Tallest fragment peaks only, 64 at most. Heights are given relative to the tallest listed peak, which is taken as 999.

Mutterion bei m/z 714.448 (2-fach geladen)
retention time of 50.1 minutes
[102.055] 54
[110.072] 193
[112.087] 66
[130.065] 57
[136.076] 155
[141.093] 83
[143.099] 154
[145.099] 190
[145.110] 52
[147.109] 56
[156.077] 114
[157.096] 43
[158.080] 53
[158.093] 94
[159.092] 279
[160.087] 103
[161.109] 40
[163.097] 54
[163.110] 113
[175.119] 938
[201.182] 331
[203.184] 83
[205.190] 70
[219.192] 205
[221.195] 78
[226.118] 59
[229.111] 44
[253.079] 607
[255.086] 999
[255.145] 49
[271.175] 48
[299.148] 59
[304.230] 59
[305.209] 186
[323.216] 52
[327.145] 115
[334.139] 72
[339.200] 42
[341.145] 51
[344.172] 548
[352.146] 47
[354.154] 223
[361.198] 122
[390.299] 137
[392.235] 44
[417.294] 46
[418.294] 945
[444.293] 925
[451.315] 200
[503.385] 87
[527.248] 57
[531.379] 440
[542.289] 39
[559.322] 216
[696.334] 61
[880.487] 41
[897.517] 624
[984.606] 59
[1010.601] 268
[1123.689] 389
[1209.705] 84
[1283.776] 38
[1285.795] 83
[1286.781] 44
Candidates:
1. (itraq8)-LLPQLN(deam)GVLR	99%
Modified residues: an iTRAQ 8-plex tag on the N-terminus and deamidation on N6; Chemical formula: C58[13C]7H114N17[15N]O17; Monoisotopic mass: 1426.8815 Da; Matched intensity: 43%; Bonds covered: 5 of 9; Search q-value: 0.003; Precursor neutral mass: 1426.881 Da
Fragment ions: {"b1": 418.294, "y1": 175.119, "y4": 444.293, "y8": 897.517, "b2": 531.379, "y9": 1010.601, "y5": 559.322, "a1": 390.299, "y1-17": 158.093, "a2": 503.385, "immonium R-17": 112.087, "b6": 984.606, "PQ internal": 226.118, "y2-17": 271.175, "GV internal": 157.096, "LPQ internal": 339.200, "y8-17": 880.487, "y5-17": 542.289}

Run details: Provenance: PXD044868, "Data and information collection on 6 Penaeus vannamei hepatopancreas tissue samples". Taxonomy: Penaeus vannamei. Sample conditions: material: hepatopancreas; treatment: white spot syndrome virus infection; time: 12 h post infection. The protease used was trypsin. The data come from Q Exactive HF.